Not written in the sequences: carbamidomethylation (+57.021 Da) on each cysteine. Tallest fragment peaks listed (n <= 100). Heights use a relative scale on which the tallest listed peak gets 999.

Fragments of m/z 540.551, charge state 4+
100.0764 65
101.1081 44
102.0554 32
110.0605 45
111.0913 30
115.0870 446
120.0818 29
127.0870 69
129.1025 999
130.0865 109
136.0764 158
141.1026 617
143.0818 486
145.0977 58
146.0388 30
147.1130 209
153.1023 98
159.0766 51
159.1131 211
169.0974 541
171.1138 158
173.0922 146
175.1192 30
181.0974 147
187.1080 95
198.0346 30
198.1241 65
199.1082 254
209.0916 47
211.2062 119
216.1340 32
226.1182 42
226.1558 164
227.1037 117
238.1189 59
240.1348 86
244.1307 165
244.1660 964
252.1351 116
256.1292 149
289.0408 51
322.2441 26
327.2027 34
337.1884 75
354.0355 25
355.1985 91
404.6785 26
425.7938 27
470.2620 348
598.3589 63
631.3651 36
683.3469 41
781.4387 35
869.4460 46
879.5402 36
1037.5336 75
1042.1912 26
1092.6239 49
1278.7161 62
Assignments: y1 +K at 147.1130; y2 +P at 244.1660; y3++ +E at 187.1080; y4 +P at 470.2620; y5 +K at 598.3589; y15++ at 781.4387; b2 +AA at 143.0818; b3 +T at 244.1307; y1-H2O at 129.1025; y1-NH3 at 130.0865; y2-H2O at 226.1558; y3-H2O at 355.1985; b3-H2O at 226.1182; a2 at 115.0870; a3 at 216.1340; internal PAS-H2O at 238.1189; internal PAA at 240.1348; internal PAS at 256.1292; internal PAAP at 337.1884; imm. K at 101.1081; imm. E at 102.0554
Proposed peptides:
* AATPASVASERPAAPAIKPEPK, probability 0.90
Modified residues: none; Elemental formula: C95H159N27O30; Calculated monoisotopic mass: 2158.1746 Da; Matched intensity: 55%; Bond coverage: 8 of 21; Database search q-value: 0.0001; Precursor neutral mass: 2158.175 Da; Residues whose order the peaks leave open: P4-V7, A8-I17

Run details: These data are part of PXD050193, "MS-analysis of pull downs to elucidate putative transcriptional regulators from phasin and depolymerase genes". In terms of species, the sample is from Cupriavidus necator H16. Sample conditions: strain: Re2058/pCB113 (derived from H16); material: promoter pull-down eluate from crude protein extract; medium: mineral salts medium with canola oil and urea; treatment: promoter DNA pull-down. The digesting enzyme was trypsin. Mass spectrometer: Q Exactive HF. These are deconvoluted peaks, so an ion of higher charge, the precursor included, can appear at its 1+ m/z.